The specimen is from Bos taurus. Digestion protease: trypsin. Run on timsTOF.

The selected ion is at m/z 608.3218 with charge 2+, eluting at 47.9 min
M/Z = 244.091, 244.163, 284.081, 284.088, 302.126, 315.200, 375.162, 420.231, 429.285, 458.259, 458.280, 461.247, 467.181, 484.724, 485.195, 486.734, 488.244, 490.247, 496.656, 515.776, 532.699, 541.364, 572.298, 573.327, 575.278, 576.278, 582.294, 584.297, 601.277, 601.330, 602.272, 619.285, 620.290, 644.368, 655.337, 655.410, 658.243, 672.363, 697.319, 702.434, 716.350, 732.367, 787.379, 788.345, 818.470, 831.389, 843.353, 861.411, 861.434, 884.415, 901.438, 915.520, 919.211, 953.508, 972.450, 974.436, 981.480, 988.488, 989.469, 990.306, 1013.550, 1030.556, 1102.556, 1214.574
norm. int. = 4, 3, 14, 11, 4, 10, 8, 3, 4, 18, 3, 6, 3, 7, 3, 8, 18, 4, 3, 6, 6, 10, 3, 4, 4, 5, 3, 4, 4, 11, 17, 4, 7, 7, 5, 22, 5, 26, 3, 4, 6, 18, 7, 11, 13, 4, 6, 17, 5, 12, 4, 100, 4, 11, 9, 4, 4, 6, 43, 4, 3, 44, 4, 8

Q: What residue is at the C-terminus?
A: That is lysine (K).

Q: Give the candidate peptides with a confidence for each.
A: GQDPYNILAPK - confident, 99%

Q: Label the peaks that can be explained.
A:
244.163  y2
284.088  b3-NH3
315.200  y3
375.162  int(PYN)
458.259  y8^2
488.244  int(PYNI)
515.776  y9^2
541.364  y5
601.330  int(PYNIL)
655.410  y6
658.243  b6-NH3
672.363  int(PYNILA)
788.345  b7
818.470  y7
884.415  b8-NH3
901.438  b8
915.520  y8
1030.556  y9

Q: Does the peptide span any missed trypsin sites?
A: There are none.

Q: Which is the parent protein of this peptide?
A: Cytochrome c oxidase subunit 5B, mitochondrial (COX5B, P00428), residues 58 to 68.

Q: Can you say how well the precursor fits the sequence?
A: The expected m/z is 608.3220, making the error -0.4 ppm.

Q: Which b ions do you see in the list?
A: b7 and b8.